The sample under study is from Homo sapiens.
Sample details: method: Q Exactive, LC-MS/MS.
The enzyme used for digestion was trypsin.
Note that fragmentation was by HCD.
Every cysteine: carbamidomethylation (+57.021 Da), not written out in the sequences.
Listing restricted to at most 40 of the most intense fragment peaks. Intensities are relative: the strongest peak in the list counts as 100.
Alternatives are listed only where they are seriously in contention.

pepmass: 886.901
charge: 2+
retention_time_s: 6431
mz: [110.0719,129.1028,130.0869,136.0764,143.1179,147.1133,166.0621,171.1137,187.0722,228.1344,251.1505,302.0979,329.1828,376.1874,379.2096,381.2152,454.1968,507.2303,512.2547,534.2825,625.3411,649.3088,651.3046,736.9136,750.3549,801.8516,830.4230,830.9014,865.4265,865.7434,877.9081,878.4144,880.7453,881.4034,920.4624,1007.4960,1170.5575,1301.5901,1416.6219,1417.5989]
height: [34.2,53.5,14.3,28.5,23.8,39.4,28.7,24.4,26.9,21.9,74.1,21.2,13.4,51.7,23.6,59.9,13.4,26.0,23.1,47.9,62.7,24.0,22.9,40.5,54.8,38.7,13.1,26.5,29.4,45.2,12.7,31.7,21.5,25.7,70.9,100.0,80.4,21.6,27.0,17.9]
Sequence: GLGEDMYSGITDCARK
Estimated confidence: 99%
Molecular formula: C72H117N21O27S2
Calculated monoisotopic mass: 1771.7869 Da
Share of listed intensity explained: 54%
Protein match: Mitochondrial glutamate carrier 2 (SLC25A18, Q9H1K4)
Protein positions: 255-270
Labelled peaks:
y9 1007.4960
y10 1170.5575
y8 920.4624
y6 750.3549
y1-H2O 129.1028
y4 534.2825
y1 147.1133
y14++ 801.8516
imm. Y 136.0764
y12 1416.6219
internal GE 187.0722
b2 171.1137
y5 649.3088
a2 143.1179
y11++ 651.3046
b3 228.1344
y11 1301.5901
internal GED 302.0979
y1-NH3 130.0869
b5-H2O 454.1968
precursor-H2O++ 877.9081